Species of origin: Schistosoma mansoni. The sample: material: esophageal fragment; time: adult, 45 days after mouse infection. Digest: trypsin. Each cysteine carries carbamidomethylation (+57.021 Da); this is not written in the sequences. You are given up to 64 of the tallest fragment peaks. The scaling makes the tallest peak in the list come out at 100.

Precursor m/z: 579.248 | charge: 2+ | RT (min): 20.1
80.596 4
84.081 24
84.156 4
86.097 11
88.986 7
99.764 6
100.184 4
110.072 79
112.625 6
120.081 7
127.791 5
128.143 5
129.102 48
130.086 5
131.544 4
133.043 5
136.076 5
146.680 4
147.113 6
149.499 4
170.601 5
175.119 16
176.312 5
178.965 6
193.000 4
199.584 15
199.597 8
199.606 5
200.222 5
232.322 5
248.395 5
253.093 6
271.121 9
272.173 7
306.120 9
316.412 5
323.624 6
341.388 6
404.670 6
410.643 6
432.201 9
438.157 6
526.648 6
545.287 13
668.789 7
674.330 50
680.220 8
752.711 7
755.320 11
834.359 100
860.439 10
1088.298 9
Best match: ADHCELCPR
Conf.: 0.99
Mods: only the fixed ones; Formula: C45H72N16O16S2; Calculated mass: 1156.4754 Da; Intensity explained: 49%; Bond coverage: 6 of 8; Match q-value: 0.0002; Source protein: MRH domain-containing protein (A0A3Q0KQP6); Residues: 263-271; Organism: Schistosoma mansoni; Precursor neutral mass: 1156.481 Da; Stretches of unproven order: A1-H3
Annotated peaks:
imm(L/I) 86.097
imm(H) 110.072
imm(C(cam)) 133.043
y1 175.119
internal-DH 253.093
y2 272.173
b3-H2O 306.120
y3 432.201
y4 545.287
y5 674.330
y6 834.359